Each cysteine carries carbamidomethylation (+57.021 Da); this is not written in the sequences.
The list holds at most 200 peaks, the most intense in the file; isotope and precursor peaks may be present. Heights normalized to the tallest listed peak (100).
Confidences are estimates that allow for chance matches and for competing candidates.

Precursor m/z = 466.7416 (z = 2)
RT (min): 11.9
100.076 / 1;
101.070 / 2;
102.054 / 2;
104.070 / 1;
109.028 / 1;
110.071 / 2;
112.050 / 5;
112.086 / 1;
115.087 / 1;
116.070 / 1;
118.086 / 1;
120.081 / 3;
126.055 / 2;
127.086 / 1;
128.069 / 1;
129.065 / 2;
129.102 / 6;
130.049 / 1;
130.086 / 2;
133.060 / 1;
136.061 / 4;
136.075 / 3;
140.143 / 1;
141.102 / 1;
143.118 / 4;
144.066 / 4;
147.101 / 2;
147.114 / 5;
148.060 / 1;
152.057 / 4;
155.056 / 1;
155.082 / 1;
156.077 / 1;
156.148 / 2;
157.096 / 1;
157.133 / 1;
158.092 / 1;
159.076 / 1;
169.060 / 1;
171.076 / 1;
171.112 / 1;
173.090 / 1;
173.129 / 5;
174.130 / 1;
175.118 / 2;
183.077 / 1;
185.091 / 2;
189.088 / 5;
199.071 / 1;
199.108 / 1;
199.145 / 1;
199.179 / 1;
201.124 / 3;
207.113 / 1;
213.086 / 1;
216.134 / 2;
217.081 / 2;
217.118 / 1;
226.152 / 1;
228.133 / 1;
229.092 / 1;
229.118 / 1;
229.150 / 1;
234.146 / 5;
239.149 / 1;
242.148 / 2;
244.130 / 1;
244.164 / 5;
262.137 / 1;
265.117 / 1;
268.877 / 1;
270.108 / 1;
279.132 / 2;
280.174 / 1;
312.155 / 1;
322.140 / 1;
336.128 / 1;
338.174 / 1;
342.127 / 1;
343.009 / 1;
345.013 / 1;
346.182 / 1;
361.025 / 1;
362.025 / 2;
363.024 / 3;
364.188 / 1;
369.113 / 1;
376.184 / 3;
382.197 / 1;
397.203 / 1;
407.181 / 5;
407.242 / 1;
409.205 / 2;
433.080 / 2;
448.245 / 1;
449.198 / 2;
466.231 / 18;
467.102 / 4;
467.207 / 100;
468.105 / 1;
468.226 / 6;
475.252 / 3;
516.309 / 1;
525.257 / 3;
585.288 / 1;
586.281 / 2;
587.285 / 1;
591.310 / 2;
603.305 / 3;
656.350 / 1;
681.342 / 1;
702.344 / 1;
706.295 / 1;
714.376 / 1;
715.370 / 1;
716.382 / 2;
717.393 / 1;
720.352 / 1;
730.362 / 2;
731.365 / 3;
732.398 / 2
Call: DTLQVNDK, 90%
Modified residues: none
Molecular formula: C38H65N11O16
Calculated monoisotopic mass: 931.4611 Da
Precursor mass error: +8.1 ppm
Residues the ladder does not order: D1-T2
Peak labels: 101.070: immonium Q | 129.102: y1-H2O | 130.086: y1-NH3 | 147.114: y1 | 189.088: a2 | 199.071: b2-H2O | 217.081: b2 | 229.118: y4-H2O^2 | 244.130: y2-H2O | 262.137: y2 | 312.155: b3-H2O | 376.184: y3 | 475.252: y4 | 585.288: y5-H2O | 586.281: y5-NH3 | 587.285: y5-NH3 iso1 | 603.305: y5 | 716.382: y6

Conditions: Proteolysis was carried out with trypsin. The mass spectrometer used was Orbitrap Exploris 240, with HCD as the fragmentation method.